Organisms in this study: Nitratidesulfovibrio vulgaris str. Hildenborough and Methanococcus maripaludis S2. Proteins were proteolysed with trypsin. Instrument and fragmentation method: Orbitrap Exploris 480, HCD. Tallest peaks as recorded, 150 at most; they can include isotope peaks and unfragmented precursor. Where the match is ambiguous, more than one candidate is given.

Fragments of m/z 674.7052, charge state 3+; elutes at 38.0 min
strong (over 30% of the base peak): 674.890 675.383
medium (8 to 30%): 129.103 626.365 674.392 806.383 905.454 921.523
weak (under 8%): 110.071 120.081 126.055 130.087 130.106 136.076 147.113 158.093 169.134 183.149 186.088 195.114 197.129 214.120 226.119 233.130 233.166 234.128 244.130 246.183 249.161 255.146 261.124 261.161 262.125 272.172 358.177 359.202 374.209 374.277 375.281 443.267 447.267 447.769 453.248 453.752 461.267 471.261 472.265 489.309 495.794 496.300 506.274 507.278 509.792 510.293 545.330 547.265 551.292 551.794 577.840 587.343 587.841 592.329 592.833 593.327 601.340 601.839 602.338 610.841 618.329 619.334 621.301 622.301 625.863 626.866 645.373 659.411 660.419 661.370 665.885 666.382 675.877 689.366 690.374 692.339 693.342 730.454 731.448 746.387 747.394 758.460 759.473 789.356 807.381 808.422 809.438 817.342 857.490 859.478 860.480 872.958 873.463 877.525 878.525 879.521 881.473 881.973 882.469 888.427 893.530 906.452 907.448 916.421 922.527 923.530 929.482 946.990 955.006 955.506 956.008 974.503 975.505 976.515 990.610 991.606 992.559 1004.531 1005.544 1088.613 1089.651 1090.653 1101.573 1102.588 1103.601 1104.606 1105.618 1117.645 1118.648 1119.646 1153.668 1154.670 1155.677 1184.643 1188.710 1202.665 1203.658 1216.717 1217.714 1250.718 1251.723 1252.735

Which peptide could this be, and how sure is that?
IFLDRLYPVVNADFSPR
Probability correct: 0.99
Also possible: n/a

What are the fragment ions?
- 120.081: Imm-F
- 136.076: Imm-Y
- 158.093: y1-NH3
- 233.166: a2
- 255.146: y2-NH3
- 261.161: b2
- 272.172: y2
- 359.202: y3
- 374.209: internal-LYP
- 461.267: b7 2+
- 471.261: b4-H2O
- 472.265: b4-H2O isotope
- 506.274: y4
- 507.278: y4 isotope
- 509.792: b8 2+
- 510.293: b8 2+ isotope
- 551.292: y10 2+
- 551.794: y10 2+ isotope
- 621.301: y5
- 622.301: y5 isotope
- 645.373: b5
- 665.885: b11 2+
- 666.382: b11 2+ isotope
- 689.366: y12 2+
- 692.339: y6
- 693.342: y6 isotope
- 758.460: b6
- 789.356: y7-NH3
- 806.383: y7
- 807.381: y7 isotope
- 872.958: y15-NH3 2+
- 873.463: y15-NH3 2+ isotope
- 881.473: y15 2+
- 881.973: y15 2+ isotope
- 882.469: y15 2+ 2nd isotope
- 888.427: y8-NH3
- 893.530: a7
- 905.454: y8
- 906.452: y8 isotope
- 907.448: y8 2nd isotope
- 921.523: b7
- 922.527: b7 isotope
- 923.530: b7 2nd isotope
- 955.006: y16 2+
- 955.506: y16 2+ isotope
- 956.008: y16 2+ 2nd isotope
- 1089.651: a9
- 1090.653: a9 isotope
- 1101.573: y10
- 1117.645: b9
- 1118.648: b9 isotope
- 1119.646: b9 2nd isotope
- 1216.717: b10
- 1217.714: b10 isotope

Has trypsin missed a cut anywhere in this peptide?
Number missed: 1, directly after R5.

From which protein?
Iron-sulfur flavoprotein-related (MMP0500, Q6LZX3, Methanococcus maripaludis), residues 95 to 111.

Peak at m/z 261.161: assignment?
m/z 261.161 is identified as b2, representing the first 2 residues (IF), charge 1+.

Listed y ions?
y2, y3, y4, y5, y6, y7, y8, y10, y12, y15 and y16.